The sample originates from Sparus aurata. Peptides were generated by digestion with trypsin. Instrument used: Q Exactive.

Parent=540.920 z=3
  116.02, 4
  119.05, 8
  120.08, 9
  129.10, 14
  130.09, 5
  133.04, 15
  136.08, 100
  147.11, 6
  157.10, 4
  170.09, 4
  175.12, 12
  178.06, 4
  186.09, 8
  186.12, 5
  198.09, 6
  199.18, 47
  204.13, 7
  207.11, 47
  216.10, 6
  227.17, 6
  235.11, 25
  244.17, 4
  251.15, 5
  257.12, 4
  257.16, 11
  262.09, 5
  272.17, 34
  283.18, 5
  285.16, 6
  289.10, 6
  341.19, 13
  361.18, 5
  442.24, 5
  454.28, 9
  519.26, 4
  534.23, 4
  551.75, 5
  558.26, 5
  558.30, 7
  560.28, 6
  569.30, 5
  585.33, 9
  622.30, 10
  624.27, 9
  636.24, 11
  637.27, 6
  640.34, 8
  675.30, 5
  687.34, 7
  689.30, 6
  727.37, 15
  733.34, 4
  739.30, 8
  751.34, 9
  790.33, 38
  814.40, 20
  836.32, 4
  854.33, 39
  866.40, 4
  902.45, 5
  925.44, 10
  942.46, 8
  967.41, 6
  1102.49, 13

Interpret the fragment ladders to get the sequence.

The precursor ion (m/z 540.920, charge 3+) has a neutral mass of 1619.738 Da.

Here is the y series, read from the C-terminus and starting from water plus a proton (19.018):
y1 147.11: +128.09 = K
y2 204.13: +57.02 = G
y3 341.19: +137.06 = H
y4 454.28: +113.09 = L/I
y5 569.30: +115.02 = D
y6 640.34: +71.04 = A
y7 727.37: +87.03 = S
y8 814.40: +87.03 = S
y9 942.46: +128.06 = Q
y10 1102.49: +160.03 = C(+57.02)
From the end of the y ladder to the whole peptide (MH+): 518.26 = a gap, not read here

b series (read from the N-terminus; start 1.007, a proton):
b2 235.11: +234.10 = maybe A + Y, or F + S, or H + P; order not shown
b? 519.26: +284.15 = maybe Q + R; order not shown

Result: [234.10][284.15]C[Carbamidomethyl]QSSADLHGK, incomplete where a mass is shown. Read L as L or I.

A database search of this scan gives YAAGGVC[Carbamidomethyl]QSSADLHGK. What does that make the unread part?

Gap 234.10 -> YA (234.100)
Gap 284.15 -> AGGV (284.148)
Its calculated mass is 1619.736 Da, and the precursor gives 1619.738.

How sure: 99%
Assigned peaks:
129.10 y1-H2O
130.09 y1-NH3
133.04 imm(C(cam))
136.08 imm(Y)
147.11 y1
157.10 internal GV
186.09 internal AGG
186.12 y2-H2O
198.09 internal QS-H2O
204.13 y2
207.11 a2
216.10 internal QS
235.11 b2
251.15 internal LH
257.12 internal AAGG
285.16 y5 2+
289.10 internal C[Carbamidomethyl]Q
341.19 y3
454.28 y4
519.26 b6
551.75 y10 2+
569.30 y5
640.34 y6
727.37 y7
814.40 y8
925.44 y9-NH3
942.46 y9
1102.49 y10